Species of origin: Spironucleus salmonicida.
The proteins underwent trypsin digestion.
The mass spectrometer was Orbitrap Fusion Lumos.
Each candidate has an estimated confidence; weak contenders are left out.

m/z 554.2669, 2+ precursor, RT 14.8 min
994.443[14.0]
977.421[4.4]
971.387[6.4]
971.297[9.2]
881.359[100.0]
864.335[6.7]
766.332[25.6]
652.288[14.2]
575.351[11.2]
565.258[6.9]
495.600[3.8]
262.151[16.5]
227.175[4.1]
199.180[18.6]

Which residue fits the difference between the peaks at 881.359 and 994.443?
Observed difference: 113.084. Matching residue: leucine or isoleucine (L/I). Residue mass: 113.084.

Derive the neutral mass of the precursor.
It is 1106.519 Da, since (m/z − 1.00728) × 2 gives that value.

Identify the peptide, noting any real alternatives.
ILDNSSTDSR, 0.99

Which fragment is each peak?
m/z 199.180: a2+
m/z 227.175: b2+
m/z 262.151: y2+
m/z 565.258: y5+
m/z 652.288: y6+
m/z 766.332: y7+
m/z 864.335: y8-NH3+
m/z 881.359: y8+
m/z 977.421: y9-NH3+
m/z 994.443: y9+

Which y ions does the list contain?
y2, y5, y6, y7, y8 and y9.